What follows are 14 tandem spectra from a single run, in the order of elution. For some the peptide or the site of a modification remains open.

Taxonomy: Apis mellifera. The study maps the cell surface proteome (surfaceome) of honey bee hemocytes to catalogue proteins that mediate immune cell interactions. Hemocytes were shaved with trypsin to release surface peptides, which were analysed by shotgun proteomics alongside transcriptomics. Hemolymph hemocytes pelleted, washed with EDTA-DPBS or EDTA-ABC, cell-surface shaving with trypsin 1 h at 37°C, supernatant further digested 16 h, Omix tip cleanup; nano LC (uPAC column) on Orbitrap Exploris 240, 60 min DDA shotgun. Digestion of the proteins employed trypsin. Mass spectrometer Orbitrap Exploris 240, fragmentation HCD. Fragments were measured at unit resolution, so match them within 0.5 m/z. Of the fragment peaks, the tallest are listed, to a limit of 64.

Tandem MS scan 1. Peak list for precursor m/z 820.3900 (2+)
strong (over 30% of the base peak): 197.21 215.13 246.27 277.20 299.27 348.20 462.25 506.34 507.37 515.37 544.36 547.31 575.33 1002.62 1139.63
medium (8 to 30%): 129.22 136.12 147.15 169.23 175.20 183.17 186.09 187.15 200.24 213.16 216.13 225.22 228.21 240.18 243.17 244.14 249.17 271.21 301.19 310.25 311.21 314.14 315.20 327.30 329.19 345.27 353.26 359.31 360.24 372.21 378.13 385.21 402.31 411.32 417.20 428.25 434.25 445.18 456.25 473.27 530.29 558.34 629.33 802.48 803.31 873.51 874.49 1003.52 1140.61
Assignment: EIEQHEENDLNLR picked at isotope +1
ID confidence: 99%
Peak assignments: 175.20: y1 | 215.13: a2 | 225.22: b2-18 | 243.17: b2 | 271.21: y2-17 | 372.21: b3 | 402.31: y3 | 515.37: y4 | 873.51: y7 | 874.49: y7 13C | 1002.62: y8 | 1003.52: y8 13C | 1139.63: y9 | 1140.61: y9 13C

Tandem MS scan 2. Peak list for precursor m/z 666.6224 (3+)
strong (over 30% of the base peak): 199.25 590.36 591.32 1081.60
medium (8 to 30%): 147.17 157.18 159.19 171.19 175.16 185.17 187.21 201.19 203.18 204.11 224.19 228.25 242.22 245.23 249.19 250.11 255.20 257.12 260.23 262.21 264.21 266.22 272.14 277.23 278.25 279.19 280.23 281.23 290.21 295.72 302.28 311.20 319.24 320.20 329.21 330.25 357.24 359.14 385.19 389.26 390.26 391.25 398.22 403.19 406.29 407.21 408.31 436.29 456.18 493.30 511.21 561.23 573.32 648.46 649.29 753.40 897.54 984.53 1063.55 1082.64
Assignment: SSYPSGSSYPSGSYPSSGSR picked at isotope +1
ID confidence: 99%
Peak assignments: 147.17: a2 | 157.18: b2-18 or y1-18 | 175.16: y1 or b2 | 245.23: y2-17 | 262.21: y2 | 295.72: y6^2 | 319.24: y3 | 320.20: b3-18 | 389.26: y4-17 | 406.29: y4 | 493.30: y5 | 573.32: y6-17 | 590.36: y6 | 591.32: y6 13C | 753.40: y7 or b8 | 897.54: y9 | 984.53: y10 | 1081.60: y11 | 1082.64: y11 13C

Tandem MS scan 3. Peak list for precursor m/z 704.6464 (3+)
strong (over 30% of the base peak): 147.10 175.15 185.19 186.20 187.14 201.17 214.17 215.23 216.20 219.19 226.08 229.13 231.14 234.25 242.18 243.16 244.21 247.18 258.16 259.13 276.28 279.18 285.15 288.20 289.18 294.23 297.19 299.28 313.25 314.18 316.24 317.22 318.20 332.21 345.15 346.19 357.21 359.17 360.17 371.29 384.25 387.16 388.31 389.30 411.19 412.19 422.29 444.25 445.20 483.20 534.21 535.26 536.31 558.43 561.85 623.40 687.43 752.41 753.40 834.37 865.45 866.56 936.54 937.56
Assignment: MDAESDGQVNQAIESSNTSK picked at isotope +1
ID confidence: 99%
Peak assignments: 147.10: y1 | 219.19: a2 | 234.25: y2 | 247.18: b2 | 318.20: b3 | 534.21: b5 | 536.31: y5 | 623.40: y6 | 752.41: y7 | 753.40: y7 13C | 834.37: b8 | 865.45: y8 | 866.56: y8 13C | 936.54: y9 | 937.56: y9 13C

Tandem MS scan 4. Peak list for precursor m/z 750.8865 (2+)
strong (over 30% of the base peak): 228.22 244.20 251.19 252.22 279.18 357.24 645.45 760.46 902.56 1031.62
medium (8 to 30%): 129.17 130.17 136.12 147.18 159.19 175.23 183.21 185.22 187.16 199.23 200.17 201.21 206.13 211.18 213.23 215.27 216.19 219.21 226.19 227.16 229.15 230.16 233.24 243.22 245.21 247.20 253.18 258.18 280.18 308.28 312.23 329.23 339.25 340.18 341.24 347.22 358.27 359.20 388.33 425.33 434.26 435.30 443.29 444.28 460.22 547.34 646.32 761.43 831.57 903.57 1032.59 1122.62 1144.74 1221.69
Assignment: INELEAAN(deam)NALTAR
ID confidence: 80%
Could also be: INELEAANN(deam)ALTAR (prob. 15%)
Peak assignments (best match): 175.23: y1 | 211.18: b2-17 | 228.22: b2 | 329.23: a3 or y3-18 | 339.25: b3-18 | 340.18: b3-17 | 347.22: y3 | 357.24: b3 | 358.27: b3 13C | 443.29: y4-17 | 460.22: y4 | 645.45: y6 | 646.32: y6 13C | 760.46: y7 | 761.43: y7 13C | 831.57: y8 | 902.56: y9 | 903.57: y9 13C | 1031.62: y10 | 1032.59: y10 13C | 1144.74: y11

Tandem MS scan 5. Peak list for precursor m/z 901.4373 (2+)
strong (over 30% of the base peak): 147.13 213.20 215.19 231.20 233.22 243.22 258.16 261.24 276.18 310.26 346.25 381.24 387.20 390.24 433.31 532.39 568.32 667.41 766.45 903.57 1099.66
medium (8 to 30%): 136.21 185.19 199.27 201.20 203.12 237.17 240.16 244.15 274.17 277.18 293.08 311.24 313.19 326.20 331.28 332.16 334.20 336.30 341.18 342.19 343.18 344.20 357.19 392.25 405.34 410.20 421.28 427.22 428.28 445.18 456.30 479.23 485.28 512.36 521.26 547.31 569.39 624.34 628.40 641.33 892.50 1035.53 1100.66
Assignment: LETEDNPVHVVYEEK picked at isotope +1
ID confidence: 99%
Peak assignments: 136.21: immonium Y | 147.13: y1 | 215.19: a2 | 243.22: b2 | 276.18: y2 | 326.20: b3-18 | 344.20: b3 | 405.34: y3 | 445.18: a4 | 568.32: y4 | 569.39: y4 13C | 667.41: y5 | 766.45: y6 | 903.57: y7 | 1035.53: b9 | 1099.66: y9 | 1100.66: y9 13C

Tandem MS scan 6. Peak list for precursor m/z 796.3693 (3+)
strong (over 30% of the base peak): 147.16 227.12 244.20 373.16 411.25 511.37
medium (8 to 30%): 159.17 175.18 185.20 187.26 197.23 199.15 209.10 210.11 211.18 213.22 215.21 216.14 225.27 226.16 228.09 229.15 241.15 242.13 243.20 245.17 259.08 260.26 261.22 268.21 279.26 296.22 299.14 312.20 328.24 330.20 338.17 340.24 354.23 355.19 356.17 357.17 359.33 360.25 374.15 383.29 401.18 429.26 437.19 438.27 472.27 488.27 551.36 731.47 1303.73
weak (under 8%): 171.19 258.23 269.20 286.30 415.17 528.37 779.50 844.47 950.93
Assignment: DQEIEETTHTNEDINEEVIK picked at isotope +1
ID confidence: 99%
Peak assignments: 147.16: y1 | 171.19: y3-18^2 | 216.14: a2 | 226.16: b2-18 | 227.12: b2-17 | 243.20: y2-17 | 244.20: b2 | 260.26: y2 | 355.19: b3-18 | 356.17: b3-17 | 357.17: b3-17 13C | 359.33: y3 | 373.16: b3 | 374.15: b3 13C | 488.27: y4 | 731.47: y6 | 844.47: y7 | 950.93: y16^2 | 1303.73: y11

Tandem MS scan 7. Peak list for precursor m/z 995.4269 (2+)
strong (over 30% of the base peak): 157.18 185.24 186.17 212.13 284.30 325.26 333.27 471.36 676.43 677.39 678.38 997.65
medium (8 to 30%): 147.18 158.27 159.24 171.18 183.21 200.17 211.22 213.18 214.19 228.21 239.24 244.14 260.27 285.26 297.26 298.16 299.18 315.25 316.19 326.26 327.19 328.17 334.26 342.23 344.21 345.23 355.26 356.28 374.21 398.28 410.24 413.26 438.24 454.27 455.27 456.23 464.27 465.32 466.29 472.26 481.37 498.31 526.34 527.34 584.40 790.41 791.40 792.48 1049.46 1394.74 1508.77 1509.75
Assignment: ALVAQDNDDEENPDMWK
ID confidence: 99%
Peak assignments: 147.18: y1 | 157.18: a2 | 159.24: immonium W | 185.24: b2 | 284.30: b3 | 315.25: y2-18 | 333.27: y2 | 355.26: b4 | 464.27: y3 | 676.43: y5 | 790.41: y6 | 1508.77: b14-18 | 1509.75: b14-17

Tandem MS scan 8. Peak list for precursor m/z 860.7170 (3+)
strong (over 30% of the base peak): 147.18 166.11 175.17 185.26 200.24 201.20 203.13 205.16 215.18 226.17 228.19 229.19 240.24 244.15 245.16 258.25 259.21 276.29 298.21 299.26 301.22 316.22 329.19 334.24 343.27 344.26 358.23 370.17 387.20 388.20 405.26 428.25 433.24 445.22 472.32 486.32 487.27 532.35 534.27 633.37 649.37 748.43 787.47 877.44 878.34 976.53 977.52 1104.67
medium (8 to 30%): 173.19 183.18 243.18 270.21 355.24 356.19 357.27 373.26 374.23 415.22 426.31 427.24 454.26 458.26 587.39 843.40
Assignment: DSIEDKVDEEEDAKVEDVEEEK picked at isotope +1
ID confidence: 99%
Peak assignments: 147.18: y1 | 175.17: a2 | 203.13: b2 | 276.29: y2 | 298.21: b3-18 | 316.22: b3 | 405.26: y3 | 427.24: b4-18 | 445.22: b4 | 534.27: y4 | 633.37: y5 | 748.43: y6 | 787.47: b7 | 877.44: y7 | 878.34: y7 13C | 976.53: y8 | 977.52: y8 13C | 1104.67: y9

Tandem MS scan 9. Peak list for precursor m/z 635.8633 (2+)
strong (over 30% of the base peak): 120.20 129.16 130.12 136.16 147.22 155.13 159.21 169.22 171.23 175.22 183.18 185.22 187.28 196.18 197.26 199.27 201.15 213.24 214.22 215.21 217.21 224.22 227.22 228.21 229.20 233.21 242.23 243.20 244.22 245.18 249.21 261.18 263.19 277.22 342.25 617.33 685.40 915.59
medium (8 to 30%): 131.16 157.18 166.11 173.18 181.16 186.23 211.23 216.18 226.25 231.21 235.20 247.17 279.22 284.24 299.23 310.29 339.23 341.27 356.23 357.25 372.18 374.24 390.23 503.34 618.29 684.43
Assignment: QIIGQLNLENK picked at isotope +1
ID confidence: 99%
Peak assignments: 129.16: y1-18 | 147.22: y1 | 214.22: a2 | 224.22: b2-18 | 242.23: b2 | 243.20: y2-18 | 261.18: y2 | 372.18: y3-18 | 390.23: y3 | 503.34: y4 | 617.33: y5 | 915.59: y8

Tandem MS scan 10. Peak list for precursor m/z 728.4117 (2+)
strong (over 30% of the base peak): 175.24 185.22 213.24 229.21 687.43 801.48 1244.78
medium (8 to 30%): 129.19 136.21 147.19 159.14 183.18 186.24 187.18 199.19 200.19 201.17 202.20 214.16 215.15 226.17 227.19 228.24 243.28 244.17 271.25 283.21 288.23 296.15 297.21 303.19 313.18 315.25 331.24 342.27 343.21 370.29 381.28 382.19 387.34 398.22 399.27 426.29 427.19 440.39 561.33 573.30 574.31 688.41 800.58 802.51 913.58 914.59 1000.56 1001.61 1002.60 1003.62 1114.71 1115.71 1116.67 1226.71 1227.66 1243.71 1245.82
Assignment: IVENSLLNGEVIR
ID confidence: 99%
Peak assignments: 175.24: y1 | 185.22: a2 | 213.24: b2 | 271.25: y2-17 | 288.23: y2 | 342.27: b3 | 370.29: y3-17 | 387.34: y3 | 573.30: y5 | 687.43: y6 | 800.58: y7 | 913.58: y8 | 1000.56: y9 | 1114.71: y10 | 1226.71: y11-17 | 1243.71: y11

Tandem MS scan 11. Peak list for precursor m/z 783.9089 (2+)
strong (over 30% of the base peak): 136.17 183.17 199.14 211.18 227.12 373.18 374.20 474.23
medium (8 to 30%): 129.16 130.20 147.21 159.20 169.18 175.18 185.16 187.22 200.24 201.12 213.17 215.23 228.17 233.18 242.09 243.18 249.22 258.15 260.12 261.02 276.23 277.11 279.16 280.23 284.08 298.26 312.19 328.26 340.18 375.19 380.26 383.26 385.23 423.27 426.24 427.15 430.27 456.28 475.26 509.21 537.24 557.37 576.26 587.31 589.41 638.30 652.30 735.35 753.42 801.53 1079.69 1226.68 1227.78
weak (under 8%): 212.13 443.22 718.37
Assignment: LPEFYDTIITPEK picked at isotope +1
ID confidence: 99%
Peak assignments: 129.16: y1-18 | 136.17: immonium Y | 147.21: y1 | 183.17: a2 | 211.18: b2 | 258.15: y2-18 | 276.23: y2 | 312.19: a3 | 340.18: b3 | 373.18: y3 | 456.28: y4-18 | 474.23: y4 | 587.31: y5 | 801.53: y7 | 1079.69: y9 | 1226.68: y10

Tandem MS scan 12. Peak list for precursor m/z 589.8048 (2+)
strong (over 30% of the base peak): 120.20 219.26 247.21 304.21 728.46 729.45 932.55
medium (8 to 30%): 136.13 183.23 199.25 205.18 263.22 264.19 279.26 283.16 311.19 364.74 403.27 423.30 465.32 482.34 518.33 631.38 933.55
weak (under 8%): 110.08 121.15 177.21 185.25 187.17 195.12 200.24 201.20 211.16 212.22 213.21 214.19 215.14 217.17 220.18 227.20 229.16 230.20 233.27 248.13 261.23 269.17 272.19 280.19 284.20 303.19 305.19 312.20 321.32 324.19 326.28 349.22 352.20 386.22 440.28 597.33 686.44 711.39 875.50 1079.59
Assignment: VFGFPLDRPM
ID confidence: 99%
Peak assignments: 120.20: immonium F | 219.26: a2 | 247.21: y2 or b2 | 304.21: b3 | 364.74: y6^2 | 386.22: y3-17 | 403.27: y3 | 423.30: a4 | 518.33: y4 | 631.38: y5 | 711.39: y6-17 | 728.46: y6 | 729.45: y6 13C | 875.50: y7 | 932.55: y8 | 933.55: y8 13C | 1079.59: y9

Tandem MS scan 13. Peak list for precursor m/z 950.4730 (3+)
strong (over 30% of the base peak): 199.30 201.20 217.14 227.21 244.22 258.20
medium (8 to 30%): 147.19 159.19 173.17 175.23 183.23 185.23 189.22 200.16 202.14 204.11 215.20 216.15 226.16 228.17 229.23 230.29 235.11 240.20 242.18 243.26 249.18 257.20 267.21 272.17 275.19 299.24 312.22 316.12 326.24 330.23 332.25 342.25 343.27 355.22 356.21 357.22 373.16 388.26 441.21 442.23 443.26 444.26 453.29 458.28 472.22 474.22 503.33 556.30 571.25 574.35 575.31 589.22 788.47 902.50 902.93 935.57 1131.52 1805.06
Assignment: ILVEQDFSLPSNSGSTTHFDVADIQK picked at isotope +1
ID confidence: 90%
Peak assignments: 147.19: y1 | 199.30: a2 | 227.21: b2 | 257.20: y2-18 | 258.20: y2-17 | 275.19: y2 | 326.24: b3 | 388.26: y3 | 503.33: y4 | 556.30: y5-18 | 574.35: y5 | 788.47: y7 | 902.50: y17^2 | 935.57: y8

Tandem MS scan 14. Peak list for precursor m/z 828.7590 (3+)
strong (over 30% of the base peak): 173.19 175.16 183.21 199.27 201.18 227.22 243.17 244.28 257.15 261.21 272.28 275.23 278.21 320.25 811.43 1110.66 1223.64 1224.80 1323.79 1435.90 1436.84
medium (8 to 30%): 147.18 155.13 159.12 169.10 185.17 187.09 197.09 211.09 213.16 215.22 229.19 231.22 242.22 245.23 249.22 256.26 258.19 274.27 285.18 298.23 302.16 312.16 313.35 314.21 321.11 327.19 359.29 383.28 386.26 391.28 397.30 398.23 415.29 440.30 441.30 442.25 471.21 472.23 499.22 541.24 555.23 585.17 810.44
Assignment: DGFVMGEGAAILVLEELNHALER picked at isotope +1
ID confidence: 90%
Peak assignments: 155.13: b2-18 | 173.19: b2 | 175.16: y1 | 302.16: b3-18 | 320.25: b3 | 391.28: a4 | 397.30: b8^2 | 810.44: y14^2 | 1110.66: y9 | 1223.64: y10 | 1224.80: y10 13C | 1435.90: y12